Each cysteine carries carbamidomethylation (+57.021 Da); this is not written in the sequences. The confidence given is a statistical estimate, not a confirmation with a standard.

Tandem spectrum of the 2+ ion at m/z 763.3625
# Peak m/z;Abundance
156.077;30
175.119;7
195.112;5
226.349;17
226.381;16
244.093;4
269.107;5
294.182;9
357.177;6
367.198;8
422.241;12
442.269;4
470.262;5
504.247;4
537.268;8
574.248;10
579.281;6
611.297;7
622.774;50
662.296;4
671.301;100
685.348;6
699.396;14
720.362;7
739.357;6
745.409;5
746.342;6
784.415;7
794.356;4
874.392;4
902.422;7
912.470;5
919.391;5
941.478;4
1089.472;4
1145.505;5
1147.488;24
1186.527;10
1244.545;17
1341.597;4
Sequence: LAPPPMSQSTCSLH - 0.90
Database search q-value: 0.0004 | From protein: Protein ITPRID2 (ITPRID2, P28290) | Taxon: Homo sapiens | Measured neutral mass: 1524.710 Da | Cleavage: one end was not made by the enzyme | Order taken from the database: L1-A2, P5-M6, S7-L13
Identified fragments:
156.077  y_1 +H
919.391  y_8
1147.488  y_10 +PM
574.248  y_10++
1244.545  y_11 +P
622.774  y_11++
1341.597  y_12 +P
671.301  y_12++
662.296  y_12-H2O++
195.112  PP internal

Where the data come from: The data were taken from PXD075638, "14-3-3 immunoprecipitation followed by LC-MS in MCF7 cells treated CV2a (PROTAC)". This one is from Homo sapiens. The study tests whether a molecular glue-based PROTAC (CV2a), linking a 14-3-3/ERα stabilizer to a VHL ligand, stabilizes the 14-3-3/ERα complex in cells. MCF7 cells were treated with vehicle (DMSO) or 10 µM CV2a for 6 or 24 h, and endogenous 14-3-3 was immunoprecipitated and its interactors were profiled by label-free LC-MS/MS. Recorded for this sample: strain: MCF7; material: cells; extract: pan-14-3-3 immunoprecipitation. Digested with trypsin. Acquired on Orbitrap Exploris 480 with HCD.